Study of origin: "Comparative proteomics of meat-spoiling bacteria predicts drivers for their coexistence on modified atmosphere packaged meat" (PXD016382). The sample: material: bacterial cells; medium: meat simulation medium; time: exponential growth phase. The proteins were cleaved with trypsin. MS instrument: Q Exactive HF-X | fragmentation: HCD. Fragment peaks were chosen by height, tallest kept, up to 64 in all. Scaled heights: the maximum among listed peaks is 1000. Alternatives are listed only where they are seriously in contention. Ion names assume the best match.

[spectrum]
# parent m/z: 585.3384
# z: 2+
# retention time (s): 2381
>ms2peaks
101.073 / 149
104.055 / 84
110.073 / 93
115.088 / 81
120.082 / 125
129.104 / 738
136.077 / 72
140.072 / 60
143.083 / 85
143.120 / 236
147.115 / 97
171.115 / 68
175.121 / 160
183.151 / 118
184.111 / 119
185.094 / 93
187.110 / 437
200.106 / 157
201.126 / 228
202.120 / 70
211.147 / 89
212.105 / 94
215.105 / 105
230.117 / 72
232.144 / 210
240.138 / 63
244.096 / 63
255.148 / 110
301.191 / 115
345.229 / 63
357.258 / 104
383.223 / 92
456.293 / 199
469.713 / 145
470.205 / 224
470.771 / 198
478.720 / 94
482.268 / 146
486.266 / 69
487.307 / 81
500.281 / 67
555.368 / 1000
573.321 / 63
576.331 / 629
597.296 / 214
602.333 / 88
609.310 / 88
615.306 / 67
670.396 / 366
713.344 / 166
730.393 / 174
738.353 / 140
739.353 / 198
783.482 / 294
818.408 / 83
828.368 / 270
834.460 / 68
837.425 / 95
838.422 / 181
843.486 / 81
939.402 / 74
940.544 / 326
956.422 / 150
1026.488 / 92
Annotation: 175.121: y1 +R | 232.144: y2 +G | 345.229: y3 +I | 555.368: y5 +PI | 670.396: y6 +D | 783.482: y7 +L | 456.293: y8^2+ +K | 500.281: b4 | 615.306: b5 +D | 482.268: b4-H2O | 597.296: b5-H2O | 576.331: precursor-H2O^2+
Leading candidate: EEKLDPIIGR [99%]
Calculated mass: 1168.6452 Da; Intensity explained: 32%; Backbone bonds with an ion: 7 of 9; Measured neutral mass: 1168.662 Da; Stretches of unproven order: P6-I7
Looks chimeric with: AAGMVEYVDGR/2 at m/z 584.28, with 143.083: b2 | 200.106: b3 | 609.310: y5 | 738.353: y6 | 837.425: y7